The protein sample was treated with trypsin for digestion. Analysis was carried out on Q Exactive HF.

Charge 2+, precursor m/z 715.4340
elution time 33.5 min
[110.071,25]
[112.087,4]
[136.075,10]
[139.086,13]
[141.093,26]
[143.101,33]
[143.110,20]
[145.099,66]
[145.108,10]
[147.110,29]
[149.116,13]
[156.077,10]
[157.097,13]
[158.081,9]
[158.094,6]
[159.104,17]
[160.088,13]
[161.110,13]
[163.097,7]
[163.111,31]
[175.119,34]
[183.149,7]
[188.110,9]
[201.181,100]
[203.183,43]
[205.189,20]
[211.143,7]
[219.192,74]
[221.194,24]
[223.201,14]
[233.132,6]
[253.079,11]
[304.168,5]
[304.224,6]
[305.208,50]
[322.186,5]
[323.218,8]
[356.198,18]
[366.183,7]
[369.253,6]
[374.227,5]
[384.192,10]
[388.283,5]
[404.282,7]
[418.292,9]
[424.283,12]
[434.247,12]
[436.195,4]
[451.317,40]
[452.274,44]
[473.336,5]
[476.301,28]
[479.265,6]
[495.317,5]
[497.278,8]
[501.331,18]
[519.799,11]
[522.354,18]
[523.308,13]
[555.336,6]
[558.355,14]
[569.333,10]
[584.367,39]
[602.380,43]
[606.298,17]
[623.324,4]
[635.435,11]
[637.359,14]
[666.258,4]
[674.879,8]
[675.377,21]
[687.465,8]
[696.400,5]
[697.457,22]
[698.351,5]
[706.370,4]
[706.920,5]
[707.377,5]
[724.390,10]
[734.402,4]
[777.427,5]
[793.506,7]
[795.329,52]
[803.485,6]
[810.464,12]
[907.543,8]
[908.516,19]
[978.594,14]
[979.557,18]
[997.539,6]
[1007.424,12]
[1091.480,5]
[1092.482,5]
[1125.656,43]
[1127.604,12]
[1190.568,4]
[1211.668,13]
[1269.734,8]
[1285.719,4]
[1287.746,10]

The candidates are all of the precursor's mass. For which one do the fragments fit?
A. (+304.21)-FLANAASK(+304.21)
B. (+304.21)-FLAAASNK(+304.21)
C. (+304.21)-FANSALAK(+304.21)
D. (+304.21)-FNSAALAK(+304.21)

Best fit: C

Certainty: 0.99
Ions assigned: 452.274 is b1+, 451.317 is y1+, 908.516 is b6+, 522.354 is y2+, 979.557 is b7+, 978.594 is y7+, 637.359 is b3+, 523.308 is b2+, 424.283 is a1+, 635.435 is y3+, 724.390 is b4+, 907.543 is y6+, 793.506 is y5+, 495.317 is a2+, 706.920 is p-NH3++, 696.400 is a4+, 777.427 is b5-H2O+, 707.377 is b4-NH3+, 706.370 is b4-H2O+